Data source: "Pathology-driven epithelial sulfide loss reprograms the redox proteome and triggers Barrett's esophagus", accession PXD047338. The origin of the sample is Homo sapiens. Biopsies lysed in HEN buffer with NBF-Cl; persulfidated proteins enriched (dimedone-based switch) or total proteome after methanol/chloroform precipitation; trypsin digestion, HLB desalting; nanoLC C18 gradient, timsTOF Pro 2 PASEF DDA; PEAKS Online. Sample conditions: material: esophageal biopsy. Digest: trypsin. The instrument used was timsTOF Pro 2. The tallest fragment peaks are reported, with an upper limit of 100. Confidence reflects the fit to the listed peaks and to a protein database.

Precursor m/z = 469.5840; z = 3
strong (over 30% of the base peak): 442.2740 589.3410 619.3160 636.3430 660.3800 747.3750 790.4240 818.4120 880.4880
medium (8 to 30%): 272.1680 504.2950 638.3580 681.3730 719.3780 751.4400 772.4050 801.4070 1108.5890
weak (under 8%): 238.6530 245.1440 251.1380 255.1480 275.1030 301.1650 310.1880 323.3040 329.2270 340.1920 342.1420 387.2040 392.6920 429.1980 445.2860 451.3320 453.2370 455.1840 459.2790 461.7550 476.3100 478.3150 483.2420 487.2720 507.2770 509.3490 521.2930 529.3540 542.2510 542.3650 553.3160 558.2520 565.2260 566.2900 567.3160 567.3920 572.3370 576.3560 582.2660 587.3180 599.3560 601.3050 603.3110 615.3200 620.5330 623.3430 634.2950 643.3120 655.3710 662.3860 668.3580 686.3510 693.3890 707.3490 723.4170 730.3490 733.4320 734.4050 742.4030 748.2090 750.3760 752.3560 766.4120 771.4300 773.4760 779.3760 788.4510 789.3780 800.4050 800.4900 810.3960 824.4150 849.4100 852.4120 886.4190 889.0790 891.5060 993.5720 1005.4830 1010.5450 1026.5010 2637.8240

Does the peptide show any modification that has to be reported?
No, there is none to report.

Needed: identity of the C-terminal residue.
That is arginine (R).

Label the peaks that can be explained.
y2+: 272.1680
y4+: 442.2740
y5+: 589.3410
y6+: 660.3800
b4+: 504.2950
b5+: 619.3160
b6+: 747.3750
b7+: 818.4120
b8++: 483.2420
y2-NH3+: 255.1480
b3-NH3+: 340.1920
b5-H2O+: 601.3050
b6-NH3+: 730.3490
b7-H2O+: 800.4050
b9-NH3+: 1005.4830
a3+: 329.2270
a6+: 719.3780

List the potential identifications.
SRLFDQAFGLPR (firm, 99%)